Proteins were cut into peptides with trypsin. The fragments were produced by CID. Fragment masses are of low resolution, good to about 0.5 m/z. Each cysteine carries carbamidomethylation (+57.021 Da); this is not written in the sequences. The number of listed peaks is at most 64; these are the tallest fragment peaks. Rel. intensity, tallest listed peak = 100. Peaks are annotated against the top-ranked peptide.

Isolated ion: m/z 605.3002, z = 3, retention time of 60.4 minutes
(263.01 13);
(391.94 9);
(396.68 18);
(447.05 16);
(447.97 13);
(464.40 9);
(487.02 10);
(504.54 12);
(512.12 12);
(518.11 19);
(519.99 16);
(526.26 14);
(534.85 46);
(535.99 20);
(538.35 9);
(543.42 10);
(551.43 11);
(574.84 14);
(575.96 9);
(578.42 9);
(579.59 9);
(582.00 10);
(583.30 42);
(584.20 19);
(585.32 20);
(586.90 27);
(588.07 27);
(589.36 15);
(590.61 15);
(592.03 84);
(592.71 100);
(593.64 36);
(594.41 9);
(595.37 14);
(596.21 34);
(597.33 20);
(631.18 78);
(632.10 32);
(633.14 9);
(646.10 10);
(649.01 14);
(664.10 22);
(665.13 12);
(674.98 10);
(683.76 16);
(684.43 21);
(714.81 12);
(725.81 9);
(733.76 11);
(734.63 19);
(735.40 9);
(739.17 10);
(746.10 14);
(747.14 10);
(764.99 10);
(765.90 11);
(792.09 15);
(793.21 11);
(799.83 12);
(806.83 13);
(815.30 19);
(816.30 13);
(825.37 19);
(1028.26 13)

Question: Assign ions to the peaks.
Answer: 664.10: y6+, 792.09: y7+ +Q, 396.68: y7++, 534.85: y9++ +FE, 592.71: y10++ +D, 684.43: y12++ +AL, 733.76: y13++ +V, 815.30: y14++ +Y, 518.11: b5+, 631.18: b6+ +L, 683.76: b12++, 646.10: y6-H2O+, 583.30: y10-H2O++, 825.37: b15-H2O++, 447.05: b4+ or b8++, 632.10: b6+ isotope, 665.13: y6+ isotope

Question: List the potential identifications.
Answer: LAYVALDFEQESETAK (almost certain)

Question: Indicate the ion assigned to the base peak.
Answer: m/z 592.71 represents y10++, namely the last 10 residues (DFEQESETAK), charge 2+.

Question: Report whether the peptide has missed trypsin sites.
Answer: No.

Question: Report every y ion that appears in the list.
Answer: y6, y7, y9, y10, y12, y13 and y14.

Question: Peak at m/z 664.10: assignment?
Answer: That peak, m/z 664.10, is y6+: the last 6 residues (ESETAK), charge 1+.